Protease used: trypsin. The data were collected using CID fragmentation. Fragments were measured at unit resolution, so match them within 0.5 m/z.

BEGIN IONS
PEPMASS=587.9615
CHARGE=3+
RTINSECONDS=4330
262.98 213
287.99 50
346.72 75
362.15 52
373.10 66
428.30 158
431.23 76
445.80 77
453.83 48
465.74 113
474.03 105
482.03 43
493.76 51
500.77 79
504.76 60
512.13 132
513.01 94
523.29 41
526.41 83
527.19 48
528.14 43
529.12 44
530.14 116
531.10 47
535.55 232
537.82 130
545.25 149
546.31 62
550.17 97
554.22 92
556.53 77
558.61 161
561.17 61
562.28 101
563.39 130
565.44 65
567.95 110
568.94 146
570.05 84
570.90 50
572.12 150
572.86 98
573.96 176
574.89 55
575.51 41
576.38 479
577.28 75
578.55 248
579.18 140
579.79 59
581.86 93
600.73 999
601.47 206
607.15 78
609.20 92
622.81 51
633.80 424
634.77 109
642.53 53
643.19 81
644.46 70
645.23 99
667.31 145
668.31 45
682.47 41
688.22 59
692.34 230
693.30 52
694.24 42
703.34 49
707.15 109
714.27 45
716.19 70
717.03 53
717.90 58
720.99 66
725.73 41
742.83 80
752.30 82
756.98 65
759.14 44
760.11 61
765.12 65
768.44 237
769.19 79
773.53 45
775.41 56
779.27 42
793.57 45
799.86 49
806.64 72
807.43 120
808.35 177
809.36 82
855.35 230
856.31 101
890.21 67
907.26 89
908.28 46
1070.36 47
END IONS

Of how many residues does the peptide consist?
It has 15 residues.

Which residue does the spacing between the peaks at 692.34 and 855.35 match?
The step is 163.01; tyrosine (Y) has residue mass 163.06 and matches it.

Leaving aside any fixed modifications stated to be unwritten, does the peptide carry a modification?
No modification to report.

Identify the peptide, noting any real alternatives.
#1 TDNYINGEYFATIIK	very high, 99%

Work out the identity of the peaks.
600.73 b10-H2O++ or b10-NH3++; 578.55 y10++; 535.55 b9++; 692.34 y6; 855.35 y7; 808.35 b14++; 428.30 y7++; 545.25 y5; 856.31 y7 M+1; 609.20 b10++; 907.26 b8; 607.15 b5; 373.10 y3; 546.31 y5 M+1; 693.30 y6 M+1; 1070.36 b9; 908.28 b8 M+1

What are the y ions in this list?
y3, y5, y6, y7 and y10.

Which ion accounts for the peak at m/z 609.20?
Identity of m/z 609.20: b10++ - the first 10 residues (TDNYINGEYF), charge 2+.

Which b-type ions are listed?
b5, b8, b9, b10 and b14.